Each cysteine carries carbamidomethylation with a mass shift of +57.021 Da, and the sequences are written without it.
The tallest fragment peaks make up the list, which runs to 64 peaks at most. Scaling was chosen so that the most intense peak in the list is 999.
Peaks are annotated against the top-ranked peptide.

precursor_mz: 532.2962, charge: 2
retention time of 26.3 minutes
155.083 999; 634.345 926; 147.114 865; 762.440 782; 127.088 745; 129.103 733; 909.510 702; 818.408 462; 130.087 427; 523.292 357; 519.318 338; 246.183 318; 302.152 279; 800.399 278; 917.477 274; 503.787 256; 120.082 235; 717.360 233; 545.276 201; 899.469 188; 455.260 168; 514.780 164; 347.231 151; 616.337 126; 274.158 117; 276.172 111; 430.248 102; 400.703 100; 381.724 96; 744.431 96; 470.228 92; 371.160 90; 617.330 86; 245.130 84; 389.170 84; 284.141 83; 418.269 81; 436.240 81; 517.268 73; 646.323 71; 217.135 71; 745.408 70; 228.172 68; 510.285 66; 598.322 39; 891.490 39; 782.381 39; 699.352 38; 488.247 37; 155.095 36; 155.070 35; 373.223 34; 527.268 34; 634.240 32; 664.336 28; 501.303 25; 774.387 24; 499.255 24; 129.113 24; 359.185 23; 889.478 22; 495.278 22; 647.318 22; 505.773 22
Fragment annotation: y1 = 147.114, y2 = 246.183, y3 = 347.231, y4 = 418.269, y5 = 519.318, y6 = 634.345, y7 = 762.440, y7++ = 381.724, y8 = 909.510, y8++ = 455.260, y9++ = 503.787, b2 = 155.083, b3 = 302.152, b4 = 430.248, b5 = 545.276, b6 = 646.323, b7 = 717.360, b7++ = 359.185, b8 = 818.408, b9 = 917.477, y1-H2O = 129.103, y1-NH3 = 130.087, y2-H2O = 228.172, y5-H2O = 501.303, y6-H2O = 616.337, y7-H2O = 744.431, y7-NH3 = 745.408, b3-H2O = 284.141, b5-H2O = 527.268, b7-H2O = 699.352, b8-H2O = 800.399, b8-H2O++ = 400.703, b9-H2O = 899.469, a2 = 127.088, a3 = 274.158, a9 = 889.478, precursor-H2O++ = 523.292, PF-CO internal = 217.135, PF internal = 245.130, FK internal = 276.172, PFK internal = 373.223, DTAT internal = 389.170, F immonium = 120.082
Best candidate: GPFKDTATVK
Posterior probability: 99%
Modifications: none
Molecular formula: C48H78N12O15
Calculated mass: 1062.5710 Da

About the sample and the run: Organism: Homo sapiens. Fragmentation used: HCD.